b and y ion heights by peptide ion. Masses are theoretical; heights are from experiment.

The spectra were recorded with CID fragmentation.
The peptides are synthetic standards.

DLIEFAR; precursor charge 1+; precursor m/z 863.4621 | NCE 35
mz 342.202 intens 2 <b3>
mz 393.224 intens 13 <y3>
mz 471.245 intens 4 <b4>
mz 522.267 intens 2 <y4>
mz 618.313 intens 3 <b5>
mz 635.351 intens 4 <y5>
mz 689.350 intens 2 <b6>
mz 748.435 intens 100 <y6>

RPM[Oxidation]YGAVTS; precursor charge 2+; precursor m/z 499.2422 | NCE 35
mz 207.098 intens 13 <y2>
mz 254.161 intens 3 <b2>
mz 306.166 intens 2 <y3>
mz 396.197 intens 5 <b7++>
mz 401.197 intens 1 <b3>
mz 446.721 intens 100 <b8++>
mz 692.318 intens 5 <b6>
mz 744.323 intens 3 <y7>
mz 791.387 intens 37 <b7>
mz 892.435 intens 5 <b8>

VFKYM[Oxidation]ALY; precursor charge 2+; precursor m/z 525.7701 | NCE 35
mz 182.081 intens 50 <y1>
mz 247.144 intens 11 <b2>
mz 295.165 intens 5 <y2>
mz 343.173 intens 1 <b5++>
mz 366.202 intens 4 <y3>
mz 375.239 intens 2 <b3>
mz 378.691 intens 5 <b6++>
mz 402.702 intens 2 <y6++>
mz 435.233 intens 54 <b7++>
mz 513.238 intens 2 <y4>
mz 676.301 intens 4 <y5>
mz 685.338 intens 7 <b5>
mz 756.375 intens 15 <b6>
mz 804.396 intens 32 <y6>
mz 869.459 intens 100 <b7>
mz 951.464 intens 5 <y7>

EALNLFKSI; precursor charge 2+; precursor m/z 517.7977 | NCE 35
mz 201.087 intens 12 <b2>
mz 219.134 intens 44 <y2>
mz 314.171 intens 6 <b3>
mz 347.229 intens 50 <y3>
mz 361.216 intens 2 <y6++>
mz 417.758 intens 11 <y7++>
mz 428.214 intens 8 <b4>
mz 452.250 intens 11 <b8++>
mz 453.276 intens 2 <y8++>
mz 494.297 intens 100 <y4>
mz 541.298 intens 16 <b5>
mz 607.381 intens 27 <y5>
mz 688.366 intens 16 <b6>
mz 721.424 intens 23 <y6>
mz 816.461 intens 31 <b7>
mz 834.508 intens 14 <y7>
mz 903.493 intens 15 <b8>

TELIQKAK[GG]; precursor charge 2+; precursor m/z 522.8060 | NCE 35
mz 231.098 intens 61 <b2>
mz 261.156 intens 25 <y1>
mz 332.193 intens 17 <y2>
mz 344.182 intens 68 <b3>
mz 351.219 intens 3 <y5++>
mz 407.761 intens 36 <y6++>
mz 457.266 intens 37 <b4>
mz 460.288 intens 42 <y3>
mz 472.282 intens 5 <y7++>
mz 585.324 intens 12 <b5>
mz 588.346 intens 100 <y4>
mz 701.430 intens 68 <y5>
mz 713.419 intens 6 <b6>
mz 784.456 intens 27 <b7>
mz 814.515 intens 72 <y6>

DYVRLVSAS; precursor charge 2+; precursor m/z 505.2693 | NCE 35
mz 177.087 intens 3 <y2>
mz 264.119 intens 25 <y3>
mz 279.098 intens 8 <b2>
mz 363.187 intens 3 <y4>
mz 373.713 intens 3 <b6++>
mz 378.166 intens 5 <b3>
mz 417.229 intens 3 <b7++>
mz 447.756 intens 5 <y8++>
mz 452.748 intens 42 <b8++>
mz 476.271 intens 6 <y5>
mz 534.267 intens 4 <b4>
mz 632.373 intens 13 <y6>
mz 647.351 intens 8 <b5>
mz 731.441 intens 19 <y7>
mz 746.420 intens 100 <b6>
mz 833.452 intens 16 <b7>
mz 904.489 intens 17 <b8>

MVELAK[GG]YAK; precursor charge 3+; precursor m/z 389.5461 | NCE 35
mz 147.113 intens 9 <y1>
mz 218.150 intens 10 <y2>
mz 231.116 intens 25 <b2>
mz 312.179 intens 11 <y4++>
mz 347.698 intens 11 <y5++>
mz 360.159 intens 6 <b3>
mz 381.213 intens 49 <y3>
mz 404.240 intens 12 <y6++>
mz 468.761 intens 32 <y7++>
mz 473.243 intens 9 <b4>
mz 475.244 intens 3 <b7++>
mz 510.763 intens 3 <b8++>
mz 518.295 intens 100 <y8++>
mz 544.280 intens 11 <b5>
mz 623.351 intens 10 <y4>
mz 694.388 intens 7 <y5>
mz 807.472 intens 4 <y6>

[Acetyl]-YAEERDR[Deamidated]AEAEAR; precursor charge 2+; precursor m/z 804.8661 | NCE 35
mz 246.156 intens 83 <y2>
mz 277.118 intens 3 <b2>
mz 323.661 intens 1 <y6++>
mz 375.199 intens 6 <y3>
mz 402.204 intens 32 <y7++>
mz 406.161 intens 39 <b3>
mz 446.236 intens 75 <y4>
mz 459.717 intens 63 <y8++>
mz 482.212 intens 1 <b7++>
mz 517.731 intens 2 <b8++>
mz 535.203 intens 20 <b4>
mz 537.768 intens 19 <y9++>
mz 575.278 intens 14 <y5>
mz 582.252 intens 3 <b9++>
mz 602.289 intens 52 <y10++>
mz 617.770 intens 3 <b10++>
mz 646.315 intens 62 <y6>
mz 666.811 intens 3 <y11++>
mz 682.292 intens 9 <b11++>
mz 691.305 intens 1 <b5>
mz 702.329 intens 7 <y12++>
mz 717.810 intens 6 <b12++>
mz 918.428 intens 17 <y8>
mz 963.417 intens 8 <b7>
mz 1034.454 intens 5 <b8>
mz 1163.496 intens 50 <b9>
mz 1203.571 intens 16 <y10>
mz 1234.533 intens 6 <b10>
mz 1363.576 intens 100 <b11>
mz 1434.613 intens 16 <b12>

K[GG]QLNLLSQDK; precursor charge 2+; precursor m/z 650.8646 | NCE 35
mz 262.140 intens 11 <y2>
mz 295.661 intens 1 <y5++>
mz 352.203 intens 2 <y6++>
mz 356.211 intens 3 <b5++>
mz 371.204 intens 28 <b2>
mz 390.198 intens 8 <y3>
mz 409.224 intens 1 <y7++>
mz 456.269 intens 2 <b7++>
mz 465.766 intens 5 <y8++>
mz 477.230 intens 87 <y4>
mz 484.288 intens 35 <b3>
mz 529.796 intens 2 <y9++>
mz 577.812 intens 2 <b9++>
mz 590.314 intens 41 <y5>
mz 598.331 intens 13 <b4>
mz 703.398 intens 21 <y6>
mz 711.415 intens 22 <b5>
mz 817.441 intens 54 <y7>
mz 824.499 intens 52 <b6>
mz 911.531 intens 11 <b7>
mz 930.525 intens 100 <y8>
mz 1039.589 intens 9 <b8>
mz 1058.584 intens 11 <y9>
mz 1154.616 intens 11 <b9>

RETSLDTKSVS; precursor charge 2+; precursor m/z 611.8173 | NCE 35
mz 286.151 intens 3 <b2>
mz 292.150 intens 1 <y3>
mz 387.199 intens 3 <b3>
mz 402.198 intens 1 <b7++>
mz 420.245 intens 4 <y4>
mz 466.246 intens 12 <b8++>
mz 474.231 intens 4 <b4>
mz 509.762 intens 40 <b9++>
mz 521.293 intens 45 <y5>
mz 533.767 intens 2 <y10++>
mz 559.296 intens 76 <b10++>
mz 587.315 intens 21 <b5>
mz 636.320 intens 3 <y6>
mz 702.342 intens 100 <b6>
mz 749.404 intens 2 <y7>
mz 803.389 intens 52 <b7>
mz 931.484 intens 37 <b8>
mz 1018.516 intens 1 <b9>

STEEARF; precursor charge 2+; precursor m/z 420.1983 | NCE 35
mz 166.086 intens 16 <y1>
mz 189.087 intens 37 <b2>
mz 318.130 intens 8 <b3>
mz 322.187 intens 16 <y2>
mz 326.158 intens 13 <y5++>
mz 337.659 intens 13 <b6++>
mz 376.682 intens 8 <y6++>
mz 393.224 intens 21 <y3>
mz 447.172 intens 8 <b4>
mz 518.209 intens 8 <b5>
mz 522.267 intens 37 <y4>
mz 651.310 intens 100 <y5>
mz 674.310 intens 21 <b6>